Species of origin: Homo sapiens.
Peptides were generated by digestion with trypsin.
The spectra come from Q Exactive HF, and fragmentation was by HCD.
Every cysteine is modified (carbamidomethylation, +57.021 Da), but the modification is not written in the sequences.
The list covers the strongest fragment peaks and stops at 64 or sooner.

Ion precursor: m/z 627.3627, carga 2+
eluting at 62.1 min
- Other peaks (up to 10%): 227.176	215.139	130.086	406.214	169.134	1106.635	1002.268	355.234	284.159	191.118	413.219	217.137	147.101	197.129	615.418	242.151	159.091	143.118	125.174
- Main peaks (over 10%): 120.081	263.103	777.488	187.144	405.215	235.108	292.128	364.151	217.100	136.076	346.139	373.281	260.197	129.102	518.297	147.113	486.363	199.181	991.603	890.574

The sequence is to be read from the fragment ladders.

From precursor m/z 627.3627 and charge 2+, the neutral mass comes to 1252.711 Da.

From the C-terminus, the y series, with water plus one proton (19.018) as its origin:
y1 147.113: +128.095 = K
y2 260.197: +113.084 = L/I
y3 373.281: +113.084 = L/I
y4 486.363: +113.082 = L/I
y6 777.488: +291.125 = a mass that would fit Q + Y
y7 890.574: +113.086 = L/I
y9 1106.635: +216.061 = a mass that would fit D + T, or E + S
Spacing between the final y ion and MH+: 147.08 = F

b ions, from the N-terminus, starting at a proton (1.007):
b2 263.103: +262.096 = a mass that would fit D + F, or M + M
b3 364.151: +101.048 = T

The complement of y 1106.635 lies 115.01 from b 263.103: D

That gives FDTL[291.125 Da]LLLK; these steps do not settle the rest. L stands for leucine or isoleucine, which have the same mass.

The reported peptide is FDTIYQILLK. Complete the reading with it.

291.125 Da is YQ, whose residues add up to 291.122.
Calculated mass 1252.707 Da; observed 1252.711 Da.

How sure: confident
Annotation: 120.081 imm(F), 263.103 b2, 777.488 y6, 187.144 int TI-CO, 405.215 int IYQ, 235.108 a2, 292.128 int YQ, 364.151 b3, 136.076 imm(Y), 346.139 b3-H2O, 373.281 y3, 260.197 y2, 129.102 y1-H2O, 518.297 int IYQI, 147.113 y1, 486.363 y4, 199.181 int IL-CO, 890.574 y7, 227.176 int IL, 215.139 int TI, 130.086 y1-NH3, 1106.635 y9, 355.234 int QIL, 197.129 int TI-H2O, 242.151 int QI